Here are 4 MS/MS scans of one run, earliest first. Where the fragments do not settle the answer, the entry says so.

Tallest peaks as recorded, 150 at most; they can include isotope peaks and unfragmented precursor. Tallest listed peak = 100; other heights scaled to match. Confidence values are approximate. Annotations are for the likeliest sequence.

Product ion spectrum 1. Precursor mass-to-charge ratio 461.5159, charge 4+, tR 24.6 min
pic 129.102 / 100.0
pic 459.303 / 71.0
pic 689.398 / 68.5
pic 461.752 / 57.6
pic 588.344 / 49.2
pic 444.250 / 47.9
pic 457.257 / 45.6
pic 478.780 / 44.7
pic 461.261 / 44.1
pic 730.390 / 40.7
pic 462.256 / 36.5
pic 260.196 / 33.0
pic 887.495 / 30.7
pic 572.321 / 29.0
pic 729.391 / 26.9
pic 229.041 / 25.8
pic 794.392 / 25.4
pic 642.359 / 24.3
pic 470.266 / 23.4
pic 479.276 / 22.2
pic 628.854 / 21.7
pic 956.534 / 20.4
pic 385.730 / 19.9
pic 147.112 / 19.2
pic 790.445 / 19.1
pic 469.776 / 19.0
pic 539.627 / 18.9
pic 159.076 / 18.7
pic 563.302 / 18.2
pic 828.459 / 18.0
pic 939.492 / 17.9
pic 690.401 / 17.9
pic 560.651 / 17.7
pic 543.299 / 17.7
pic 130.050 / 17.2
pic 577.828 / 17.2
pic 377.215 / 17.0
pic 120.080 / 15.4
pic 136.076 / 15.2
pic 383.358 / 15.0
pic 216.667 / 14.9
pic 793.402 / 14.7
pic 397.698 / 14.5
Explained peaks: 459.303 -> y4 | 588.344 -> y5 +E | 689.398 -> y6 +T | 790.445 -> y7 +T | 887.495 -> y8 +P | 444.250 -> y8^2+ | 572.321 -> y16^3+ | 385.730 -> b7^2+ | 956.534 -> b9 +VS | 478.780 -> b9^2+ | 577.828 -> b11^2+ +PT | 377.215 -> b7-17^2+ | 469.776 -> b9-18^2+ | 470.266 -> b9-17^2+ | 457.257 -> parent-17^4+ | 159.076 -> int(SA) | 690.401 -> y6 iso1
Possible identities:
1) KVIRSADVSPTTEGVKR 0.90
Species: Homo sapiens | Measured neutral mass: 1842.034 Da | Residues the ladder does not order: V2-D7, V8-S9, G14-R17

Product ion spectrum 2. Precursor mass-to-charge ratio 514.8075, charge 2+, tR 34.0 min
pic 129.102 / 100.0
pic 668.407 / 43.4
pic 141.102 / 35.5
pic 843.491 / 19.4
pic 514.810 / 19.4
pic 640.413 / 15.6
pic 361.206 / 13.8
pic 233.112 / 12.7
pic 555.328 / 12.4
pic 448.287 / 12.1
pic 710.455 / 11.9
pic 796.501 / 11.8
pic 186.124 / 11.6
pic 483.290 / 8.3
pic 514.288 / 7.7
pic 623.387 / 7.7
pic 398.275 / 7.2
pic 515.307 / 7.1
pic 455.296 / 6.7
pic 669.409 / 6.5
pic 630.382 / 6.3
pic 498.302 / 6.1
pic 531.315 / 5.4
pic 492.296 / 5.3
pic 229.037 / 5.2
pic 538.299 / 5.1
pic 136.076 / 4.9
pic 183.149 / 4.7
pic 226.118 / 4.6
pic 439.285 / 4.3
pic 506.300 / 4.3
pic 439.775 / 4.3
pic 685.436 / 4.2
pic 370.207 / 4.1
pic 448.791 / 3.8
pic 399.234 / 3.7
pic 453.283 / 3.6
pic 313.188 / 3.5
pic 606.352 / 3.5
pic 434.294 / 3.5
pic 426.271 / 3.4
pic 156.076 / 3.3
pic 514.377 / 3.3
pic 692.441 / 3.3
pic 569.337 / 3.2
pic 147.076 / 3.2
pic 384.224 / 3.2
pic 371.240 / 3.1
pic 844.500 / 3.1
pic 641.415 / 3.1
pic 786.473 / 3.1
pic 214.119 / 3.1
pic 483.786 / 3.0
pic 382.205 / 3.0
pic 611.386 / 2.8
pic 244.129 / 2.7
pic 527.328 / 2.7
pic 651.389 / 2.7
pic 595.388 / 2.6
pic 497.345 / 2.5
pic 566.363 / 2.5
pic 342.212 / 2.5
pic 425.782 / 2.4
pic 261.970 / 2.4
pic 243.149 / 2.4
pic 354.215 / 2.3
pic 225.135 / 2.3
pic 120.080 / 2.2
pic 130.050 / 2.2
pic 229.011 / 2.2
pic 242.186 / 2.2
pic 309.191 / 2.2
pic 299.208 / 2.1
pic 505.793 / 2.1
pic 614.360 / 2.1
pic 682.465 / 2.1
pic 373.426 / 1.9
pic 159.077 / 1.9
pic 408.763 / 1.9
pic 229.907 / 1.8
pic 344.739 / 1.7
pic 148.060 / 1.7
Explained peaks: 233.112 -> y2 +VD | 361.206 -> y3 +K | 531.315 -> y5 +GI | 630.382 -> y6 +V | 786.473 -> y8 +GV | 843.491 -> y9 +G | 186.124 -> b1 +(+57.02)-K | 243.149 -> b2 +G | 399.234 -> b4 +GV | 498.302 -> b5 +V | 555.328 -> b6 +G | 668.407 -> b7 +I | 796.501 -> b8 +K | 448.287 -> b9^2+ +V | 225.135 -> b2-18 | 226.118 -> b2-17 | 382.205 -> b4-17 | 538.299 -> b6-17 | 651.389 -> b7-17 | 439.285 -> b9-18^2+ | 439.775 -> b9-17^2+ | 371.240 -> a4 | 527.328 -> a6 | 640.413 -> a7 | 505.793 -> parent-18^2+ | 506.300 -> parent-17^2+ | 514.810 -> parent^2+ | 214.119 -> int(GGV) | 299.208 -> int(GIK) | 313.188 -> int(GGVV) | 398.275 -> int(VGIK) | 448.791 -> b9^2+ iso1 | 515.307 -> parent^2+ iso1 | 641.415 -> a7 iso1 | 669.409 -> b7 iso1 | 844.500 -> y9 iso1
Possible identities:
1) (+57.02)-KGGVVGIKVD 0.55
2) K(+57.02)GGVVGIKVD 0.15
Positional isomers that this scan does not fully resolve.
Measured neutral mass: 1027.600 Da

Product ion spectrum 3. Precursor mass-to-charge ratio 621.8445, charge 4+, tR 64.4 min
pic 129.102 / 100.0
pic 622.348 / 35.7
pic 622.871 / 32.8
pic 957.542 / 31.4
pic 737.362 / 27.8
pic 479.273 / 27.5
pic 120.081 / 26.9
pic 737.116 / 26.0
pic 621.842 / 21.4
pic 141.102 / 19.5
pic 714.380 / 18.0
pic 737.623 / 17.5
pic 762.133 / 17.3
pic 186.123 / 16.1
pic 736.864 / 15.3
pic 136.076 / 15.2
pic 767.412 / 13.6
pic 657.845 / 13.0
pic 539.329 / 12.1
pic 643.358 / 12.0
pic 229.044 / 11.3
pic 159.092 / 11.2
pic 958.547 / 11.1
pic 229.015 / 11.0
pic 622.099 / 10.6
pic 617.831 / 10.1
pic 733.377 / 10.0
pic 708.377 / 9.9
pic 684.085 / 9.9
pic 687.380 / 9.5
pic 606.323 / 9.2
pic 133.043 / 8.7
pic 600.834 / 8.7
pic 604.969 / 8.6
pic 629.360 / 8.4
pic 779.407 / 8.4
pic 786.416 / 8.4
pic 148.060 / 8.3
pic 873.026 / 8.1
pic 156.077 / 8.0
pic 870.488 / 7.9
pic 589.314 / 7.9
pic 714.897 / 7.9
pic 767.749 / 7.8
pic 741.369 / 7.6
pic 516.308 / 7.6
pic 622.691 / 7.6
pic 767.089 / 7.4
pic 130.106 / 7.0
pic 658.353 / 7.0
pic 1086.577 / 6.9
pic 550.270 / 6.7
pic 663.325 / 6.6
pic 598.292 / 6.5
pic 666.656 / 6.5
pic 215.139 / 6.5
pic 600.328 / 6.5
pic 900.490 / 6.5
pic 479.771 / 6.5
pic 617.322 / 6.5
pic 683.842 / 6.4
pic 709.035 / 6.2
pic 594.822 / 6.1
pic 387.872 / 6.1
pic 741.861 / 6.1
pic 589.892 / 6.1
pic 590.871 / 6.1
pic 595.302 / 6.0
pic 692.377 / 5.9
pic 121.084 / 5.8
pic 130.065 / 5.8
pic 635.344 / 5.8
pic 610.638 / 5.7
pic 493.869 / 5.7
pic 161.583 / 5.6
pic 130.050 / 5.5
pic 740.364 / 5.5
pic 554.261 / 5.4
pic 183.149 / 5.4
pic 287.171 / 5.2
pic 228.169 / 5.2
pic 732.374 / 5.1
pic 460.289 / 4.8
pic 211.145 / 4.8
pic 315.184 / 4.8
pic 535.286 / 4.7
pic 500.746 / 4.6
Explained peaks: 516.308 -> y4 | 957.542 -> y8 | 479.273 -> y8^2+ | 1086.577 -> y9 +E | 600.328 -> y10^2+ +I | 657.845 -> y11^2+ +D | 714.380 -> y12^2+ +I | 767.089 -> y20^3+ | 287.171 -> b2 +K(+57.02)T | 643.358 -> b11^2+ | 535.286 -> y9-17^2+ | 621.842 -> parent^4+ | 479.771 -> y8^2+ iso1 | 600.834 -> y10^2+ iso1 | 658.353 -> y11^2+ iso1 | 958.547 -> y8 iso1
Possible identities:
1) K(+57.02)TLTGKEIEIDIEPTDKVERI 0.15
2) (+57.02)-KTLTGKEIEIDIEPTDKVERI 0.10
Positional isomers that this scan does not fully resolve.
Measured neutral mass: 2483.349 Da

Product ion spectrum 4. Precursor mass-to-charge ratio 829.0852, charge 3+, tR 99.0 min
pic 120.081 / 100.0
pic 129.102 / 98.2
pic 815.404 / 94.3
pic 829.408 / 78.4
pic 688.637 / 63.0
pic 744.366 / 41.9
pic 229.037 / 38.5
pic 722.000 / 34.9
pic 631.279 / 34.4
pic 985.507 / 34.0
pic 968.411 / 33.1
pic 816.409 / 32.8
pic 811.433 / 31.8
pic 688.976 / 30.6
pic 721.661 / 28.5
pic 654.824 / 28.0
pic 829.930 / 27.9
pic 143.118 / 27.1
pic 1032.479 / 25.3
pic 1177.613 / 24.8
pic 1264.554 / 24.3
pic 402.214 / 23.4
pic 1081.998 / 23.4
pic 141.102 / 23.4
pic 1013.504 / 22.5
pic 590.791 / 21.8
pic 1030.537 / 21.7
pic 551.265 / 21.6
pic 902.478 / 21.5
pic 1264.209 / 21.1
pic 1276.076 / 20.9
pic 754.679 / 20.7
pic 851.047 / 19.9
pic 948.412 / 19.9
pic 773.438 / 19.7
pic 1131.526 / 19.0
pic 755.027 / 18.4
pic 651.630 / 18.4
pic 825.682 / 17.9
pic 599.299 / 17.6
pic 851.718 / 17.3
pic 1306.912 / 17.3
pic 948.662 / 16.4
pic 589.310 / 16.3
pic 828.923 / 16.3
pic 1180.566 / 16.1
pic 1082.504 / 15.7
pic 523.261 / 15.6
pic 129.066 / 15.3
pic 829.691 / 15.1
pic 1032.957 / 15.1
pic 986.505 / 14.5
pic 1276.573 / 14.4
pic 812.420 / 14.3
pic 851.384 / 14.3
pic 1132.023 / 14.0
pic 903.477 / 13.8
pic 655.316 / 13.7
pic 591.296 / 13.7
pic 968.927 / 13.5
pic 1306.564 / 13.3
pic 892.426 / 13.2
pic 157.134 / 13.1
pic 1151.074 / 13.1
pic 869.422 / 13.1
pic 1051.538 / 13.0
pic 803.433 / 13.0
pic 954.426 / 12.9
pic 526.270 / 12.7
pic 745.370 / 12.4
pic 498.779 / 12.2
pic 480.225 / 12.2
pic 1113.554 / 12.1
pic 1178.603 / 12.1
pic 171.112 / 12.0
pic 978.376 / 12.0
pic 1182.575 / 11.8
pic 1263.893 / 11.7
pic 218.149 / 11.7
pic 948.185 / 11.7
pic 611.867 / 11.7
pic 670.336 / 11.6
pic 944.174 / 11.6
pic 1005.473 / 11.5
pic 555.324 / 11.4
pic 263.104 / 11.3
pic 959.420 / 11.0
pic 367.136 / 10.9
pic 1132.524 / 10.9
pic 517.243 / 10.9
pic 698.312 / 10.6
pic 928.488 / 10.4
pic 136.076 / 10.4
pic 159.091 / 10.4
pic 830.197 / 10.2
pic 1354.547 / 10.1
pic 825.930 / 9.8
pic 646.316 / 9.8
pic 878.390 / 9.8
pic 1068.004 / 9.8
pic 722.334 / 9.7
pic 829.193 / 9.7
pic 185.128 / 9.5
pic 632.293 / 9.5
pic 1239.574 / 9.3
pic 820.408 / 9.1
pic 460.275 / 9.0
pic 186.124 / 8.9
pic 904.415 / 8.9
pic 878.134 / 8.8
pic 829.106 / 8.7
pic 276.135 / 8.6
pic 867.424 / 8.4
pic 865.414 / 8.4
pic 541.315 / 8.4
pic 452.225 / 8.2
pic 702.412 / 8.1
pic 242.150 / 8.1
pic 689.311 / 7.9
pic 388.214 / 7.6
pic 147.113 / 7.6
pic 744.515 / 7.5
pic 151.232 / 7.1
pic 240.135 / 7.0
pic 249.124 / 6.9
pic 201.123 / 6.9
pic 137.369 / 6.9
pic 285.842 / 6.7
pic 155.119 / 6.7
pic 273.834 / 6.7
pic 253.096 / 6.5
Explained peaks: 147.113 -> y1 +K | 218.149 -> y2 +A | 460.275 -> y4 +EL | 589.310 -> y5 +E | 702.412 -> y6 +L | 773.438 -> y7 +A | 902.478 -> y8 +E | 1030.537 -> y9 +Q | 1177.613 -> y10 +F | 186.124 -> b2 +GK | 803.433 -> b7 | 402.214 -> b7^2+ | 1051.538 -> b9 +TF | 526.270 -> b9^2+ | 1180.566 -> b10 +E | 590.791 -> b10^2+ | 654.824 -> b11^2+ +Q | 892.426 -> b15^2+ | 1013.504 -> b17^2+ +LE | 129.102 -> y1-18 | 201.123 -> y2-17 | 646.316 -> b11-17^2+ | 120.081 -> F immonium | 591.296 -> b10^2+ iso1 | 903.477 -> y8 iso1
Possible identities:
1) GKSC(+57.02)RTITFEQFQEALEELAK 0.90
Measured neutral mass: 2484.234 Da | Residues the ladder does not order: G1-K2, S3-I7, T8-F9, E18-L19

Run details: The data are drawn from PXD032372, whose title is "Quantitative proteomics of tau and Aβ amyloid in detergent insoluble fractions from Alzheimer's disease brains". The specimen is from Homo sapiens. Sample details: material: frontal cortex; clinical group: Alzheimer's disease. Digestion was done with Lys-N. The mass spectrometer used was Orbitrap Eclipse, with HCD as the fragmentation method.